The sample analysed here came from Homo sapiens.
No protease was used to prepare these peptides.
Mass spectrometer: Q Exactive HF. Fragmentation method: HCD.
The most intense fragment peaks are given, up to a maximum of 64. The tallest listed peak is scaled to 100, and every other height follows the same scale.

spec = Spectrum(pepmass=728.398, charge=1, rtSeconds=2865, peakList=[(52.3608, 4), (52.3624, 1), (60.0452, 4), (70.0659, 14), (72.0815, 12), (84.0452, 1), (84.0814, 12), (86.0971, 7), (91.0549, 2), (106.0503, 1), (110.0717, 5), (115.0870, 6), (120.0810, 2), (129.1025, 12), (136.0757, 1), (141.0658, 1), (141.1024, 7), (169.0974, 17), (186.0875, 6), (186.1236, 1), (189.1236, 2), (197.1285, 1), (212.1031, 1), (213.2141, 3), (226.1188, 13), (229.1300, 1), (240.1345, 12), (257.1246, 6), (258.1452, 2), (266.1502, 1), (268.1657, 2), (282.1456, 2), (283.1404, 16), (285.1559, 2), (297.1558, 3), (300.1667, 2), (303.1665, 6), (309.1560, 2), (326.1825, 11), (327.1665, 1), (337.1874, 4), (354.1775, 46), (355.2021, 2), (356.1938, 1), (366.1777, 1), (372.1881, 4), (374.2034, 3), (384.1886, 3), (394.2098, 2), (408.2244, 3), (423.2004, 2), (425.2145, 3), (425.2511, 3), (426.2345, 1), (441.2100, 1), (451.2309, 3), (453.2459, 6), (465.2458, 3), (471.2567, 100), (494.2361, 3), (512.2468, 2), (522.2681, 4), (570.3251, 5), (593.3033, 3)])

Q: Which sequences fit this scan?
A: ASVPAGGAV (secure, 99%)

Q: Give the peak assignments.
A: imm(S) at 60.0452 | imm(P) at 70.0659 | imm(V) at 72.0815 | internal AGG at 186.0875 | y2 at 189.1236 | internal PAG at 226.1188 | internal AGGA at 257.1246 | b3 at 258.1452 | internal VPA at 268.1657 | internal PAGG at 283.1404 | y4-H2O at 285.1559 | y4 at 303.1665 | b4-H2O at 337.1874 | internal PAGGA at 354.1775 | b4 at 355.2021 | y5 at 374.2034 | b5-H2O at 408.2244 | b5 at 426.2345 | b6-H2O at 465.2458 | y6 at 471.2567 | b7-H2O at 522.2681 | y7 at 570.3251 | b8-H2O at 593.3033